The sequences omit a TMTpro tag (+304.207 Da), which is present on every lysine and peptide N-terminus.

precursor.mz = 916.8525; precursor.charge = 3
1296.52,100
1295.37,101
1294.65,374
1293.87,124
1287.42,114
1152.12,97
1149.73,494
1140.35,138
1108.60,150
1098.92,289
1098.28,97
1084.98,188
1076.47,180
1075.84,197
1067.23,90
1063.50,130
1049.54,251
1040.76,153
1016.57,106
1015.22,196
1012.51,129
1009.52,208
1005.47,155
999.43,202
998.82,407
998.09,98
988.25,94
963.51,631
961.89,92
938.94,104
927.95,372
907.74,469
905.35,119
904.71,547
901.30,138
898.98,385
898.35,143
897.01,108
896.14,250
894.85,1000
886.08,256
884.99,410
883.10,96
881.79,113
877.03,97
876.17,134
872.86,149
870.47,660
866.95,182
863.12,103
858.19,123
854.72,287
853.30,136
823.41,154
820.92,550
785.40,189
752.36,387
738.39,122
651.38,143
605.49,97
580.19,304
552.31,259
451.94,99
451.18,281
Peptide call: TLKGETTTEAVDAATAEK (99%)
Modifications: only the fixed ones
Theoretical neutral mass: 2747.5374 Da
Precursor error: -0.6 ppm
Intensity explained: 37%
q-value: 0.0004
Organism: Streptococcus sp.
Residues the ladder does not order: T1-E9
Peak labels:
| m/z | ion |
|---|---|
| 451.18 | y1 |
| 580.19 | y2 |
| 651.38 | y3 |
| 752.36 | y4 |
| 785.40 | b9++ |
| 820.92 | b10++ |
| 823.41 | y5 |
| 870.47 | b11++ |
| 927.95 | b12++ |
| 963.51 | b13++ |
| 998.82 | b14++ |
| 1009.52 | y7 |
| 1049.54 | b15++ |
| 1084.98 | b16++ |
| 1108.60 | y8 |
| 1149.73 | b17++ |

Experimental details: The sample derives from Mus musculus. Conditions of this sample: strain: E14 embryonic stem cells, DPY30-mAID; material: cells; extract: immunoprecipitate; mixed conditions: vehicle (DMSO) 0 h and auxin 8 h; anti-RNA polymerase II and IgG control pull-downs. The digesting enzyme was trypsin. These are CID spectra acquired on Orbitrap Fusion Lumos. Fragment tolerance: 0.5 m/z.